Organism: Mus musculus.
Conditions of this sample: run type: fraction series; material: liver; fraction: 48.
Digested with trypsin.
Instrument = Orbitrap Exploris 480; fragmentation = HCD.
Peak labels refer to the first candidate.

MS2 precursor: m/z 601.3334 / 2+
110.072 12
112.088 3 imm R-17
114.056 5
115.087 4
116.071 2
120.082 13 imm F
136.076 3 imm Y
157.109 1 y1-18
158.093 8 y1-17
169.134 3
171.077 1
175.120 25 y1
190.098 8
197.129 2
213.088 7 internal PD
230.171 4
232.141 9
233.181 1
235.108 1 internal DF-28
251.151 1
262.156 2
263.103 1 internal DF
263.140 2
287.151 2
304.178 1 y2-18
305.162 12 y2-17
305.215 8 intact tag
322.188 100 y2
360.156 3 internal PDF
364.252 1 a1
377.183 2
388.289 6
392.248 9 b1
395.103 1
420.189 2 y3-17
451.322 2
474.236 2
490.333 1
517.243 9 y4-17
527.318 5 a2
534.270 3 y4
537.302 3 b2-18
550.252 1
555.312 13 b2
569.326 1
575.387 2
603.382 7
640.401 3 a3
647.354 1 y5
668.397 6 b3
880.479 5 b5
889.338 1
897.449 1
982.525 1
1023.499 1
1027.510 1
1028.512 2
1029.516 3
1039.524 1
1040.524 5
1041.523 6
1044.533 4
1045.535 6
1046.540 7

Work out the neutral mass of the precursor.
Subtract 1.00728 from the m/z and multiply the result by 2: 1200.652 Da.

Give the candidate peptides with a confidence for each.
[+304.2071]-SYLPDFR
Est. probability: 99%